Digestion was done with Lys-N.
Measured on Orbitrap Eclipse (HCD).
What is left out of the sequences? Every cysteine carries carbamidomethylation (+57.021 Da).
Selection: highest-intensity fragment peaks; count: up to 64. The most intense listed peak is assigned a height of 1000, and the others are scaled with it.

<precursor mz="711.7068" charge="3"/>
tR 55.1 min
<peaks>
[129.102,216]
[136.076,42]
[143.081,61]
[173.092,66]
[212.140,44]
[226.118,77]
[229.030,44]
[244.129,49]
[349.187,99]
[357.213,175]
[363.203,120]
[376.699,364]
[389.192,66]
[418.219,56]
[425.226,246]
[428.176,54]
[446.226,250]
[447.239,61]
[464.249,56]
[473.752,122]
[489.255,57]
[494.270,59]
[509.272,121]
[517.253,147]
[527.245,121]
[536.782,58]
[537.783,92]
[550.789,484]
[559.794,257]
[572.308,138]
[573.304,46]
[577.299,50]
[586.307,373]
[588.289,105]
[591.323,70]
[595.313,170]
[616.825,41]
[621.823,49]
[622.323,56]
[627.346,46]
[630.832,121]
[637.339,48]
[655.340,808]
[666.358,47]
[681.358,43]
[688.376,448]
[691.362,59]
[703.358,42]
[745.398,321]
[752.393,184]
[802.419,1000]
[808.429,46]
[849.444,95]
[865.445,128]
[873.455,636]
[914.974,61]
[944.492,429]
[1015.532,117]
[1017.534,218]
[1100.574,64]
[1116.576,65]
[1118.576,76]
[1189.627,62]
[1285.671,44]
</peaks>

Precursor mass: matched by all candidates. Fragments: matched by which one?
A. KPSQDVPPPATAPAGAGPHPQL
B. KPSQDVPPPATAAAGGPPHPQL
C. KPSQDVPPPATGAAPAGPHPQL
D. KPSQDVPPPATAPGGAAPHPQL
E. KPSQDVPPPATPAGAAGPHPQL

Choose B, KPSQDVPPPATAAAGGPPHPQL.

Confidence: 99%
Annotation: [(143.081, "int. AA"), (173.092, "int. AT"), (226.118, "int. PQ"), (244.129, "int. ATA"), (357.213, "y3"), (363.203, "int. PPPA"), (376.699, "b7++"), (389.192, "int. GPPH"), (425.226, "b8++"), (428.176, "int. PSQD"), (464.249, "int. PPPAT"), (473.752, "b9++"), (494.270, "y4"), (509.272, "b10++"), (527.245, "int. PSQDV"), (550.789, "b11-H2O++"), (559.794, "b11++"), (586.307, "b12-H2O++"), (591.323, "y5"), (595.313, "b12++"), (621.823, "b13-H2O++"), (622.323, "b13-NH3++"), (627.346, "a6"), (630.832, "b13++"), (655.340, "b6"), (688.376, "y6"), (691.362, "y15++"), (745.398, "y7"), (752.393, "b7"), (802.419, "y8"), (849.444, "b8"), (873.455, "y9"), (944.492, "y10"), (1015.532, "y11"), (1017.534, "b10"), (1100.574, "b11-H2O"), (1116.576, "y12"), (1118.576, "b11"), (1189.627, "b12")]